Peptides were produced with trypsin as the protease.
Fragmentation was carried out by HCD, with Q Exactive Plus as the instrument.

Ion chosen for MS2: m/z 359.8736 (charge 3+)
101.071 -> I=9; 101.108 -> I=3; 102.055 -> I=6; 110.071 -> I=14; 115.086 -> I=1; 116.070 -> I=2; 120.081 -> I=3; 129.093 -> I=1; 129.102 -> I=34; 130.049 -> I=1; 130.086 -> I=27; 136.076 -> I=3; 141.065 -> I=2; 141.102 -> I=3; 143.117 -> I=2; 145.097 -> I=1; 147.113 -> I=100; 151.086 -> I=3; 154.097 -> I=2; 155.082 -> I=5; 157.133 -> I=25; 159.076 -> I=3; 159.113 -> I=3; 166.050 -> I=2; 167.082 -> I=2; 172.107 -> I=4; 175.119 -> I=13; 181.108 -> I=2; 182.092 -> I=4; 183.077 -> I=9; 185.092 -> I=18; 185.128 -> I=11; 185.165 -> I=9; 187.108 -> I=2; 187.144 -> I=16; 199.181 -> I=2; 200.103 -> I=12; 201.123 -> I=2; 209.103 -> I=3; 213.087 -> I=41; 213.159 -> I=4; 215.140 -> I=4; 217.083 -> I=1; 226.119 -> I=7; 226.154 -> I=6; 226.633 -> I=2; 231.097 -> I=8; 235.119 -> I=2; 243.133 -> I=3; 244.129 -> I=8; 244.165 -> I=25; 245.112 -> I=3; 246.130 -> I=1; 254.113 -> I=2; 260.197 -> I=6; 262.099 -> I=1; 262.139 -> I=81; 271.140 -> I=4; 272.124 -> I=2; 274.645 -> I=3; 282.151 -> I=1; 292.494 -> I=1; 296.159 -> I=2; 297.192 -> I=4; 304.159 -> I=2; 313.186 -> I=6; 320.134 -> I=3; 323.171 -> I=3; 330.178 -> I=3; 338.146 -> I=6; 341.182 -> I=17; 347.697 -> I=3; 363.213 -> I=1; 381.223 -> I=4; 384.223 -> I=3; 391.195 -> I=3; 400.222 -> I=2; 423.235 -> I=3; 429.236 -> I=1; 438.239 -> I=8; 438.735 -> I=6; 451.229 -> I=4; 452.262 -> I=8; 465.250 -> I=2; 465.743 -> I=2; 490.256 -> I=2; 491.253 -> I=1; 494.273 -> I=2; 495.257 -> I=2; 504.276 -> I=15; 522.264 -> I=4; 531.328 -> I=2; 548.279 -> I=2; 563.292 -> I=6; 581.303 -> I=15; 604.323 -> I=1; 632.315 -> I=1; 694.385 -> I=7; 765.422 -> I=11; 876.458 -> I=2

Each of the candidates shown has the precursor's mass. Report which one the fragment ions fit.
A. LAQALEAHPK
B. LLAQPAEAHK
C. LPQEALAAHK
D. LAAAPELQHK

Candidate A. Series b and y, matched ions: 12 for A, 1 for B, 1 for C and 2 for D.

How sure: almost certain
Interpreted peaks: imm(Q) 101.07 | imm(K) 101.11 | imm(E) 102.06 | imm(H) 110.07 | y1-H2O 129.10 | y1-NH3 130.09 | y1 147.11 | a2 157.13 | b2 185.13 | y2-H2O 226.15 | y4^2+ 226.63 | y2 244.17 | internal AQA 271.14 | y5-H2O^2+ 282.15 | b3-NH3 296.16 | b3 313.19 | internal EAH-H2O 320.13 | internal EAH 338.15 | y6^2+ 347.70 | y3-H2O 363.21 | y3 381.22 | b4 384.22 | y8-H2O^2+ 438.24 | y8-NH3^2+ 438.74 | internal LEAH 451.23 | y4 452.26 | y5-H2O 563.29 | y5 581.30 | y6 694.39 | y7 765.42 | y8-NH3 876.46